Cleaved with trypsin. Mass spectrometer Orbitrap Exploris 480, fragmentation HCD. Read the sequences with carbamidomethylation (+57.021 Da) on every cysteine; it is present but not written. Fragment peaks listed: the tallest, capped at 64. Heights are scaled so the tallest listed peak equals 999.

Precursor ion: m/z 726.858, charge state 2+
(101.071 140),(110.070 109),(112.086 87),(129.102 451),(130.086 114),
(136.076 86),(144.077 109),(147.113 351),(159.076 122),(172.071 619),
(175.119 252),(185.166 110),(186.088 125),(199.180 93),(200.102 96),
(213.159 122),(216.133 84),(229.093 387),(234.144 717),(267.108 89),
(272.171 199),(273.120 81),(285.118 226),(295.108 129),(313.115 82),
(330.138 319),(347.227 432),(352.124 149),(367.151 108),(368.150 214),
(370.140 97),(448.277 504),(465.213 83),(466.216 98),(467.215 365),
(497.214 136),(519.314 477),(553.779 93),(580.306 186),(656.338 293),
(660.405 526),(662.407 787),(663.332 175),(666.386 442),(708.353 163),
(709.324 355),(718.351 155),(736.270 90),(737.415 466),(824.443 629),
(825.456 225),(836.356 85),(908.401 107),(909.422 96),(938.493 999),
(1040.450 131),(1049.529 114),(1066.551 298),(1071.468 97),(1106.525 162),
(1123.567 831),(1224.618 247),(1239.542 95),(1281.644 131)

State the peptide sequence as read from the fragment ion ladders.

Precursor at m/z 726.858 and 2+, hence neutral mass 1451.701 Da.

Series: y; read from: C-terminus; start: water plus a proton (19.018):
y1 147.113: +128.095 = K
y2 234.144: +87.031 = S
y3 347.227: +113.083 = L/I
y4 448.277: +101.050 = T
y5 519.314: +71.037 = A
y6 666.386: +147.072 = F
y7 737.415: +71.029 = A
y8 824.443: +87.028 = S
y9 938.493: +114.050 = N
y10 1066.551: +128.058 = Q
y11 1123.567: +57.016 = G
y12 1224.618: +101.051 = T
y13 1281.644: +57.026 = G
Subtracting the last y ion from MH+: 171.06 = a gap that may be G + N (this step gives no order)

b series, read from the N-terminus, beginning at a proton (1.007):
b2 172.071: +171.064 = a gap that may be G + N (this step gives no order)
b3 229.093: +57.022 = G
b4 330.138: +101.045 = T

The steps fix [gap 171.064]GTGQNSAFATLSK, where a mass stands for residues that they leave open. Any L could be I.

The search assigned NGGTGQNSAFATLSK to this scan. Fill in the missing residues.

171.064: NG, 171.064 by calculation
Its calculated mass is 1451.700 Da, and the precursor gives 1451.701.

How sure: confident
Annotated peaks:
- 101.071: Imm-Q
- 129.102: y1-H2O
- 130.086: y1-NH3
- 144.077: a2
- 147.113: y1
- 159.076: int GT
- 172.071: b2
- 186.088: int GQ
- 216.133: y2-H2O
- 229.093: b3
- 234.144: y2
- 273.120: int NSA
- 313.115: b4-NH3
- 330.138: b4
- 347.227: y3
- 370.140: b5-NH3
- 448.277: y4
- 497.214: b6-H2O
- 519.314: y5
- 553.779: y11-NH3 2+
- 666.386: y6
- 718.351: prec-NH3 2+
- 737.415: y7
- 824.443: y8
- 938.493: y9
- 1049.529: y10-NH3
- 1066.551: y10
- 1123.567: y11
- 1224.618: y12
- 1281.644: y13